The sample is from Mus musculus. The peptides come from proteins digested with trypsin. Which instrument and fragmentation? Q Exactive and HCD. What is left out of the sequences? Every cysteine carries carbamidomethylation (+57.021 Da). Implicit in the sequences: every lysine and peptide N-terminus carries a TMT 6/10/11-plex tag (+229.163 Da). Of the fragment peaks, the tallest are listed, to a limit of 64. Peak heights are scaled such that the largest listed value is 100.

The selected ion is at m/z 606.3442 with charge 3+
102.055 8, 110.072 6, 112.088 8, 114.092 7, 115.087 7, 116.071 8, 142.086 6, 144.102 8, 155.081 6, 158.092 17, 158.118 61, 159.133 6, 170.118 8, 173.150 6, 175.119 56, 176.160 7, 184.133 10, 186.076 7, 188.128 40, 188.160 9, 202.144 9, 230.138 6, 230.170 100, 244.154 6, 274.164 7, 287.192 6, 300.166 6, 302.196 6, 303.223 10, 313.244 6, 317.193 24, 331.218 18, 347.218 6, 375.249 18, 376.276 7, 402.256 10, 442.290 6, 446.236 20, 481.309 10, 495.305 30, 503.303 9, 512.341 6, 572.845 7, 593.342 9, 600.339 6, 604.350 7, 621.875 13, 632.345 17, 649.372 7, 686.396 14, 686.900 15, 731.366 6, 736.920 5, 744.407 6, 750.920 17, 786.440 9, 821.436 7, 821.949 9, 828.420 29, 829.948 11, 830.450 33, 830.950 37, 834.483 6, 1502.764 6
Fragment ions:
y1 +R 175.119
y3 +AA 317.193
y4 +E 446.236
y7 +GVE 731.366
y8 +P 828.420
y9²⁺ +K 593.342
b1 +T 331.218
b2 +A 402.256
b3 +T 503.303
b4 +E 632.345
b5²⁺ +K 495.305
b8²⁺ +PGV 621.875
b9²⁺ +E 686.396
b10²⁺ +E 750.920
b11²⁺ +A 786.440
b12²⁺ +A 821.949
y1-NH3 158.092
y3-NH3 300.166
a1 303.223
a4 604.350
parent-H2O³⁺ 600.339
internal-KPG 512.341
E immonium 102.055
R-NH3 immonium 112.088
whole tag 230.170
b9²⁺ iso1 686.900
Call: TATEKPGVEEAAR, 99%
Mods: only the fixed ones; Molecular formula: C72[13C]8H135N19[15N]2O26; Calculated mass: 1816.0096 Da; Precursor error: +0.6 ppm; Intensity explained: 53%; Cleavages seen: 11 of 12; Source protein: NADPH:adrenodoxin oxidoreductase, mitochondrial (Fdxr, Q61578); Observed mass: 1816.011 Da